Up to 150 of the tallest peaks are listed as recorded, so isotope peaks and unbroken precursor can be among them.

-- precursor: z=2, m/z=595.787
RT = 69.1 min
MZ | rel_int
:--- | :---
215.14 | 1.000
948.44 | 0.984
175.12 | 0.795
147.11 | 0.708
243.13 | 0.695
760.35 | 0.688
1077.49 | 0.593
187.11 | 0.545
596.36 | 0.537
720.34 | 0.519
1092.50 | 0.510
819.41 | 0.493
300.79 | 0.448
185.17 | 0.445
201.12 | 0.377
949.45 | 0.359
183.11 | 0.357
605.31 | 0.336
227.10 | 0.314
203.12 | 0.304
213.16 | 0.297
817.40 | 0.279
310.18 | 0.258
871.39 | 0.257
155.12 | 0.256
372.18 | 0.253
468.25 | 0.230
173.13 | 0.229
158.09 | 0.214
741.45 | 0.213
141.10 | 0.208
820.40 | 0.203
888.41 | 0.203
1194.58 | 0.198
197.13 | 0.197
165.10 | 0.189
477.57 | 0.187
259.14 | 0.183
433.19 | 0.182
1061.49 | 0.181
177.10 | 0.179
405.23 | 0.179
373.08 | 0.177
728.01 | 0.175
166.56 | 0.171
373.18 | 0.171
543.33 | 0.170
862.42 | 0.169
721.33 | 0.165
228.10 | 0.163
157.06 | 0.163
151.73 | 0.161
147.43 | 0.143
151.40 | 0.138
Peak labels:
y1 +R	175.12
y3 +MV	405.23
y5 +AQ(+0.98)	605.31
y6 +D	720.34
y7 +V	819.41
y8 +E	948.44
y9 +E	1077.49
b2 +IE	243.13
b3 +E	372.18
y1-NH3	158.09
a2	215.14
y6 13C	721.33
y8 13C	949.45
First choice: IEEVDAQ(+0.98)MVR - very high
Mods: deamidation on Q7
Formula: C49H83N13O19S
Matched intensity: 37%
Taxon: Rattus norvegicus

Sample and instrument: Species of origin: Rattus norvegicus. Experimental condition: strain: Sprague-Dawley; material: liver; treatment: none (standard diet alone); dose: 0 mg/kg body weight; medium: standard diet; time: 12 weeks. The proteins had been digested by trypsin. Spectra from Q Exactive, fragmentation method HCD.